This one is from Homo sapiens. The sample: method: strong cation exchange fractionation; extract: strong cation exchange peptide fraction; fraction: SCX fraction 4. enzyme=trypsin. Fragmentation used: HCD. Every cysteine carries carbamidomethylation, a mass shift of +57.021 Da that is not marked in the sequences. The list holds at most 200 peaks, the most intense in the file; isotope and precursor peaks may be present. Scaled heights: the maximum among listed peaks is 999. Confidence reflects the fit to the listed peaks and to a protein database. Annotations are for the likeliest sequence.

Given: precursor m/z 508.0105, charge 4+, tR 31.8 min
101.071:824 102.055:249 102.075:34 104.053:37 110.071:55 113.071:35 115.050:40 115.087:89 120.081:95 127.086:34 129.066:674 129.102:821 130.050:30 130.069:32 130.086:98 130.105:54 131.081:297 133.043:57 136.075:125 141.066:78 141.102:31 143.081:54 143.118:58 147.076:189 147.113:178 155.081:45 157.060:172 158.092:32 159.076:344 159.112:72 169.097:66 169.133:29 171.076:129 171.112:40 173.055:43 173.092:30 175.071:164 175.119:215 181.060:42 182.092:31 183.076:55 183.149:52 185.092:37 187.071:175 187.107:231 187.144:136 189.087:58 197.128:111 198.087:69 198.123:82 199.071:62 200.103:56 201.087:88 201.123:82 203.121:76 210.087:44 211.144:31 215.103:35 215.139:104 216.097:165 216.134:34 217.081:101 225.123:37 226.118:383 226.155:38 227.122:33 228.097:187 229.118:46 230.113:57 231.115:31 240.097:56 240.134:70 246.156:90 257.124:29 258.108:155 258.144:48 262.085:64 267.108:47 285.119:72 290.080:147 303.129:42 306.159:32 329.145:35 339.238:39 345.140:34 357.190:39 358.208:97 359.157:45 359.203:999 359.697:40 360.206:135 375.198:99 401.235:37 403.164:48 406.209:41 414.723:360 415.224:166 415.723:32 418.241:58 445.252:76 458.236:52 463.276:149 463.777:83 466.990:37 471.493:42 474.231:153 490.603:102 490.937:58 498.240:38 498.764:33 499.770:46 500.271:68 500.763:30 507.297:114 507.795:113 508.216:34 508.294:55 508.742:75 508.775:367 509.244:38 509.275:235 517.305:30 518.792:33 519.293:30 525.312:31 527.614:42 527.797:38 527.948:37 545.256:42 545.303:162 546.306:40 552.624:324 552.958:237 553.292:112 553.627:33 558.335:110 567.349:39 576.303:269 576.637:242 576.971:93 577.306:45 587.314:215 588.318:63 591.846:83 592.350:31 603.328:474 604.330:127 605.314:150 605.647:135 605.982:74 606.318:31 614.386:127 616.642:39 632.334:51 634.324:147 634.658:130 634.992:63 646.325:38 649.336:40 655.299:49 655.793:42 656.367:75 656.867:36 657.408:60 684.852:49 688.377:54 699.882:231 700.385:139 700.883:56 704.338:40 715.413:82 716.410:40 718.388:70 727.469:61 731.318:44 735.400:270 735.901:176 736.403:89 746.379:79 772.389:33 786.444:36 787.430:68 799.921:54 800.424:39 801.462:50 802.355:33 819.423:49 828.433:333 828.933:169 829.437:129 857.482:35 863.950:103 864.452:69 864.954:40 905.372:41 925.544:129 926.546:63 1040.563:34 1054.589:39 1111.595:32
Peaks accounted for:
  175.119 y1 +R
  359.203 y3 +PS
  474.231 y4 +D
  587.314 y5 +L
  715.413 y6 +K
  358.208 y6^2
  925.544 y8 +PL
  463.276 y8^2
  1054.589 y9 +E
  527.797 y9^2
  591.846 y10^2 +K
  656.367 y11^2 +E
  699.882 y12^2 +S
  735.400 y13^2 +A
  490.603 y13^3
  799.921 y14^2 +E
  828.433 y15^2 +G
  552.624 y15^3
  863.950 y16^2 +A
  576.303 y16^3
  605.314 y17^3 +S
  634.324 y18^3 +S
  129.066 b2 +GA
  216.097 b3 +S
  303.129 b4 +S
  158.092 y1-17
  518.792 y9-18^2
  819.423 y15-18^2
  198.087 b3-18
  285.119 b4-18
  101.071 a2
  131.081 internal-AS-28
  141.066 internal-AS-18
  147.076 internal-SS-28
  157.060 internal-SS-18
  159.076 internal-AS
  173.092 internal-EA-28
  175.071 internal-SS
  183.076 internal-EA-18
  183.149 internal-PL-28
  185.092 internal-PS
  187.071 internal-GE
  189.087 internal-SE-28
  199.071 internal-SE-18
  201.087 internal-EA
  201.123 internal-LD-28
  211.144 internal-PL
  217.081 internal-SE
  229.118 internal-LD
  240.097 internal-AGE-18
  240.134 internal-EK-18
  258.108 internal-AGE
  258.144 internal-EK
  329.145 internal-AGEA
  339.238 internal-PLK
  345.140 internal-SAGE
  567.349 internal-PLKLD
  102.055 imm E
  102.075 a2 isotope
  130.069 b2 isotope
  360.206 y3 isotope
  463.777 y8^2 isotope
  490.937 y13^3 isotope
  519.293 y9-18^2 isotope
  552.958 y15^3 isotope
  553.292 y15^3 2nd isotope
  553.627 y15^3 3rd isotope
  576.637 y16^3 isotope
  576.971 y16^3 2nd isotope
  577.306 y16^3 3rd isotope
  588.318 y5 isotope
  592.350 y10^2 isotope
  605.647 y17^3 isotope
  605.982 y17^3 2nd isotope
  606.318 y17^3 3rd isotope
  634.658 y18^3 isotope
  634.992 y18^3 2nd isotope
  656.867 y11^2 isotope
  700.385 y12^2 isotope
  700.883 y12^2 2nd isotope
  716.410 y6 isotope
  735.901 y13^2 isotope
  736.403 y13^2 2nd isotope
  800.424 y14^2 isotope
  828.933 y15^2 isotope
  829.437 y15^2 2nd isotope
  864.452 y16^2 isotope
  864.954 y16^2 2nd isotope
  926.546 y8 isotope
Assignment: GASSAGEASEKEPLKLDPSR
Confidence: almost certain
Runners-up: none
Explained intensity: 56%
Order not fixed by the main ion series: G1-A2, P13-L14, P18-S19